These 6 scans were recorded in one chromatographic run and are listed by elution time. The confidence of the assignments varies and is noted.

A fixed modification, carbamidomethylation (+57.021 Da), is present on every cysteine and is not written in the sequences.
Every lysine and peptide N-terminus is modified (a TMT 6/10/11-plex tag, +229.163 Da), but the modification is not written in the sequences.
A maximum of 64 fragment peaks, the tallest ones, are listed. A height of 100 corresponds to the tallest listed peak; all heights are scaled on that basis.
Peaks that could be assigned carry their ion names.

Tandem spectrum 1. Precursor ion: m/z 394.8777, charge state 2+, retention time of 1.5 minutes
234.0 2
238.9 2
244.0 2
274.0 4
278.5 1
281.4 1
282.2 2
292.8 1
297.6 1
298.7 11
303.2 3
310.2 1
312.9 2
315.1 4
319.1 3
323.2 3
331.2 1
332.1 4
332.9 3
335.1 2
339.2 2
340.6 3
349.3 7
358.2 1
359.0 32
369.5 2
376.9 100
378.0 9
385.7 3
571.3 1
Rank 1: unassigned

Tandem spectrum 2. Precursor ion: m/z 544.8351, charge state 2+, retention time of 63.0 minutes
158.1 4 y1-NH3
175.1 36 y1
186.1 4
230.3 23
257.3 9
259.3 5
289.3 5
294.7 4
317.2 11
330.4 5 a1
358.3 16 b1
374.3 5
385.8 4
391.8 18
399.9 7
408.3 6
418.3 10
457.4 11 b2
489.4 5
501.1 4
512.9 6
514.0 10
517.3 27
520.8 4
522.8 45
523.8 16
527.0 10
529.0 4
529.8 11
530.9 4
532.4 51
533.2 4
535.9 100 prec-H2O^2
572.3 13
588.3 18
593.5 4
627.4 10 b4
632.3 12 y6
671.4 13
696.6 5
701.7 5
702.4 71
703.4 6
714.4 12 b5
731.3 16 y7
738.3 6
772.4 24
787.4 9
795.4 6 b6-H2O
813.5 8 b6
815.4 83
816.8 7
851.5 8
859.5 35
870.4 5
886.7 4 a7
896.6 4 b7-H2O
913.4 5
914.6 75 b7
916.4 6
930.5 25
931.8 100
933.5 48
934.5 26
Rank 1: QVGISVTR
Conf.: highly likely
Lower-ranked matches: SSLALNVR (less likely)
Another sequence also explains some of the peaks.

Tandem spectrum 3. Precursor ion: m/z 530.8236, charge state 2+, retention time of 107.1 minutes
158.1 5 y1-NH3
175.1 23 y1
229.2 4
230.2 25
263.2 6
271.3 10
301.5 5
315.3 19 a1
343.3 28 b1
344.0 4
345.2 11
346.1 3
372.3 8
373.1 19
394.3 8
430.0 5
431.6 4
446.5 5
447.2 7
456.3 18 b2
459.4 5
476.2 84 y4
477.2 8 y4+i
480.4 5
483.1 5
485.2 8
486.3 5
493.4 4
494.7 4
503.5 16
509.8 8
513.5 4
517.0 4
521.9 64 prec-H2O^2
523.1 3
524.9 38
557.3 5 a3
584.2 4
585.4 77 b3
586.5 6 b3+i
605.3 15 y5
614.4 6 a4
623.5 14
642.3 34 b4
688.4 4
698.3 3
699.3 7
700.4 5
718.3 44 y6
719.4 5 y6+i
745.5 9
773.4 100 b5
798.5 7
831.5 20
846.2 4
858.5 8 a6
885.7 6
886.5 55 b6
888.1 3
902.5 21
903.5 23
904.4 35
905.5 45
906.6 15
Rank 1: LLEGMLR
Conf.: highly likely

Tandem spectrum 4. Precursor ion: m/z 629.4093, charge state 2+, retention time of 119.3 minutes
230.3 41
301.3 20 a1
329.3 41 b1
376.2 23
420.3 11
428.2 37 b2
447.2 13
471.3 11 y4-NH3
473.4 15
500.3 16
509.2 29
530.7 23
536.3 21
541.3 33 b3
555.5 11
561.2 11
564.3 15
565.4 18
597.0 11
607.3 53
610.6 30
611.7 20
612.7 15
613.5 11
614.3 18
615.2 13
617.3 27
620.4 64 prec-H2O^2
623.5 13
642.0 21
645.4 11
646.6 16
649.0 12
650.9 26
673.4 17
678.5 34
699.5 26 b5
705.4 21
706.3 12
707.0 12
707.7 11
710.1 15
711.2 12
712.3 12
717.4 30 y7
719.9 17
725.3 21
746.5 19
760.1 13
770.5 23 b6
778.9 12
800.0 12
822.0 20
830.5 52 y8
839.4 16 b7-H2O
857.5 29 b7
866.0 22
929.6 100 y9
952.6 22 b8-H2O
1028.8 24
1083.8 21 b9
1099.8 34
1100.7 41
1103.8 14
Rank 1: VVLSAASLLR
Conf.: highly likely

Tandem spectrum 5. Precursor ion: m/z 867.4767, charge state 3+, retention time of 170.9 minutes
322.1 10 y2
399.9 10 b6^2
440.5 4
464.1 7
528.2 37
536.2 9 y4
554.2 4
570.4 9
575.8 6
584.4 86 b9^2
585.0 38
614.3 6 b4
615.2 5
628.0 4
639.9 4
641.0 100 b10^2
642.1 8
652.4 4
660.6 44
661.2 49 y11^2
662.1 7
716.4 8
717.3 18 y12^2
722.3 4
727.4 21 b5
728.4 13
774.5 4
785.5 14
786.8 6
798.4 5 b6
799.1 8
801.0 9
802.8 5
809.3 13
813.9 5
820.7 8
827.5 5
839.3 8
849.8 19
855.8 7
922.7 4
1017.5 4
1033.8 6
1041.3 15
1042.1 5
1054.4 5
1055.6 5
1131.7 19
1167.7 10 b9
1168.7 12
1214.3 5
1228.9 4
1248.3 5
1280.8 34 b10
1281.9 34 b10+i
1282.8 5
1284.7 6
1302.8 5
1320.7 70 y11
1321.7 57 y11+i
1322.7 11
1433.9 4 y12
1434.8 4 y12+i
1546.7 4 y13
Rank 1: IDVGLAQQIIPSDDELQTLFR
Conf.: highly likely

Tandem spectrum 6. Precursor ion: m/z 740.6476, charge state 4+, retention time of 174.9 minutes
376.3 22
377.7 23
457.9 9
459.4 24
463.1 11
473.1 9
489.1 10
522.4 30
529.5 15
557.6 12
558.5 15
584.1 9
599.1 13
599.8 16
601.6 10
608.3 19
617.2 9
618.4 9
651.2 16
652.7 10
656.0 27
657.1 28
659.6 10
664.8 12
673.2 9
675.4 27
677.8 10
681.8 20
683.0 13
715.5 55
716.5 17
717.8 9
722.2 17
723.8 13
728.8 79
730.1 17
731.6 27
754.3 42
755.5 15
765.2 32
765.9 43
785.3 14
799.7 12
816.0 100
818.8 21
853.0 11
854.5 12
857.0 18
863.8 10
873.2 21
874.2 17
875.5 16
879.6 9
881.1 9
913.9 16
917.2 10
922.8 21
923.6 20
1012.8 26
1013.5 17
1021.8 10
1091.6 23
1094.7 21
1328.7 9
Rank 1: unknown

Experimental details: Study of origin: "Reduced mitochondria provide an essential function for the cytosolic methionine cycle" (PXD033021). In terms of species, the sample is from Paratrimastix pyriformis. Sample conditions: material: cells; tmt channels: differential centrifugation subcellular fractions (LOPIT). The digesting enzyme was trypsin. Run on Orbitrap Fusion, fragmented with CID. The fragment scans are low resolution (about ±0.5 m/z).